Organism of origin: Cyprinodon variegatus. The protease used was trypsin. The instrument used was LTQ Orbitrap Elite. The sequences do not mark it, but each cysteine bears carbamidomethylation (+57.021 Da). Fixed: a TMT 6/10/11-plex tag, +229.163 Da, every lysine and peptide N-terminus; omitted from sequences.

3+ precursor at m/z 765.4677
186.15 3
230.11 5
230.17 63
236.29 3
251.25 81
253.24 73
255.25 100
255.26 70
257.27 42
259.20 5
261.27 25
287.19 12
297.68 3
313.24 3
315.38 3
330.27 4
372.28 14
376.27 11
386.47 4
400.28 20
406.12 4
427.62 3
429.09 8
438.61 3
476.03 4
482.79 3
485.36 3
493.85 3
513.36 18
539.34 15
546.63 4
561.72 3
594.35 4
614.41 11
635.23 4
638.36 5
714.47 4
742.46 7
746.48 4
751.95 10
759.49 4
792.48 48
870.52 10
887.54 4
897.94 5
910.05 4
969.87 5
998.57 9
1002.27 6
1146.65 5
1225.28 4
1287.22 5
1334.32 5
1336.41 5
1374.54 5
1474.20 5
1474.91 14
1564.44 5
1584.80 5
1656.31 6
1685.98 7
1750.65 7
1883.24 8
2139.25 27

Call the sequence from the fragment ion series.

The 3+ precursor ion, m/z 765.4677, has neutral mass 2293.381 Da.

y ions in order from the C-terminus, measured from water plus a proton (19.018):
y1 376.27: +357.25 = K(+229.16)
y2 539.34: +163.07 = Y
y 792.48: +253.14 = maybe P + R; order not shown
What is left from the last y ion to MH+: 1501.91 = an open gap

The b series goes from the N-terminus, and its starting value is a proton (1.007):
b1 287.19: +286.18 = G with the terminal +229.16
b2 400.28: +113.09 = L/I
b3 513.36: +113.08 = L/I
b4 614.41: +101.05 = T
b5 742.46: +128.05 = Q
b6 870.52: +128.06 = Q
b7 998.57: +128.05 = Q

The complement of y 792.48 lies 504.35 from b 998.57: maybe F + K(+229.16); order not shown

The steps fix GLLTQQQ(504.35 Da)(253.14 Da)YK, where a mass stands for residues that they leave open. Read L as L or I.

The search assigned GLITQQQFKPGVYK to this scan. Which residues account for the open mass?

Gap 504.35 -> FK(+229.16) (504.326)
Gap 253.14 -> PGV (253.143)
Its calculated mass is 2293.377 Da, and the precursor gives 2293.381.

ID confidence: firm, 99%
Explained peaks: 230.17 is tag ion, 259.20 is a1, 287.19 is b1, 372.28 is a2, 376.27 is y1, 400.28 is b2, 485.36 is a3, 513.36 is b3, 539.34 is y2, 614.41 is b4, 714.47 is a5, 742.46 is b5, 751.95 is b9²⁺, 792.48 is y5, 870.52 is b6, 998.57 is b7